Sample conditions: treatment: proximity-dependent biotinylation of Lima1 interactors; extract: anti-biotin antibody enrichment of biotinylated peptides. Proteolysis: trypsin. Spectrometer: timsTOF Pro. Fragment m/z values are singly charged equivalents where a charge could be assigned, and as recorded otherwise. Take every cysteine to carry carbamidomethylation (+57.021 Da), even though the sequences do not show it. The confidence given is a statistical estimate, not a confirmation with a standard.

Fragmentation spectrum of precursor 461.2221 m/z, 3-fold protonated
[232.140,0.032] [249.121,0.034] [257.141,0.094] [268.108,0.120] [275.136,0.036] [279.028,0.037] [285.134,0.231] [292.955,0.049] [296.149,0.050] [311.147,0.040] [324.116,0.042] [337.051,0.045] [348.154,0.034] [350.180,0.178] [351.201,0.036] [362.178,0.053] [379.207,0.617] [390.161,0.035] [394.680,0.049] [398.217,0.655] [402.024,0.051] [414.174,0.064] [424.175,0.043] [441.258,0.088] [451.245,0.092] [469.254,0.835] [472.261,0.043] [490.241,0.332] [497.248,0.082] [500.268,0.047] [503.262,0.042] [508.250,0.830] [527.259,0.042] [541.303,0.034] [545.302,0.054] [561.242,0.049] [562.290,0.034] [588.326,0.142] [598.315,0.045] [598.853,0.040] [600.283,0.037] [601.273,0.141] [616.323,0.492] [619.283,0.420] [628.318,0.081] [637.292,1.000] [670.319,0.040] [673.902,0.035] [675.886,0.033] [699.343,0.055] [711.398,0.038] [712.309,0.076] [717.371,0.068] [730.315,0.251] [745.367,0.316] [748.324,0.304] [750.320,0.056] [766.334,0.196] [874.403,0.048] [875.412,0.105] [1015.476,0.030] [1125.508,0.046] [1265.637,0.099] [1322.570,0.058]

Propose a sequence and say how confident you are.
#1 FHLAFEEEFGR (prob. 99%)

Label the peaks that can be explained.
[(232.140, "y2+"), (379.207, "y3+"), (508.250, "y4+"), (637.292, "y5+"), (766.334, "y6+"), (285.134, "b2+"), (398.217, "b3+"), (469.254, "b4+"), (616.323, "b5+"), (745.367, "b6+"), (874.403, "b7+"), (362.178, "y3-NH3+"), (490.241, "y4-H2O+"), (619.283, "y5-H2O+"), (748.324, "y6-H2O+"), (451.245, "b4-H2O+"), (598.315, "b5-H2O+"), (257.141, "a2+"), (441.258, "a4+"), (588.326, "a5+"), (717.371, "a6+"), (348.154, "internal AFE")]

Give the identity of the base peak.
The ion at m/z 637.292 is y5+, corresponding to the last 5 residues (EEFGR), charge 1+.

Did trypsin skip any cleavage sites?
None present.

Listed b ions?
b2, b3, b4, b5, b6 and b7.